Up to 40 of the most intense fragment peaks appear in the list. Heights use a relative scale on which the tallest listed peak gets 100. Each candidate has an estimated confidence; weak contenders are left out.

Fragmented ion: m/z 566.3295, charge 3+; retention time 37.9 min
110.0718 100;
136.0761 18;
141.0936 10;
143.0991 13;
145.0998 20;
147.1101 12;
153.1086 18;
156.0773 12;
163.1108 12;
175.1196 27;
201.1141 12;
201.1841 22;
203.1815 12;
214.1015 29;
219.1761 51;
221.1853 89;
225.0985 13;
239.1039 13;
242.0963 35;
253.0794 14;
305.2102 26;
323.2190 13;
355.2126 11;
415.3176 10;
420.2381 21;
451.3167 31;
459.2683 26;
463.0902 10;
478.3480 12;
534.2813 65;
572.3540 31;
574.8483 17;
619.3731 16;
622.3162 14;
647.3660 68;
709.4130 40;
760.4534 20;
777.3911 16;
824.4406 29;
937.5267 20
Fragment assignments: y1 +R (175.1196); y4 +VQG (459.2683); y5 +L (572.3540); y6 +H (709.4130); y6^2 (355.2126); y7 +N[Deamidated] (824.4406); y8 +L (937.5267); b1 +[iTRAQ8plex]-D (420.2381); b2 +N (534.2813); b3 +L (647.3660); b4 +I (760.4534); a3 (619.3731); imm. H (110.0718)
Leading candidate: [iTRAQ8plex]-DNLILN[Deamidated]HLVQGR
Posterior probability: 0.98
Next best: none close
Modified residues: an iTRAQ 8-plex tag on the N-terminus and deamidation on N6; Formula: C67[13C]7H125N22[15N]O22; Mass error: +5.4 ppm; Matched intensity: 46%; Cleavages seen: 9 of 11; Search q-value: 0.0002; Protein: Putative periostin (C7M84_006122, A0A3R7QDN6); Residues: 135-146; Protein's organism: Penaeus vannamei; Precursor neutral mass: 1695.967 Da; Residues the ladder does not order: V9-G11

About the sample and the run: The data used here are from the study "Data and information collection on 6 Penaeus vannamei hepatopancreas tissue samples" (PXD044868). Sample source (organism): Penaeus vannamei. The sample: material: hepatopancreas; treatment: white spot syndrome virus infection; time: 12 h post infection. Cleavage enzyme: trypsin. Instrument | Q Exactive HF.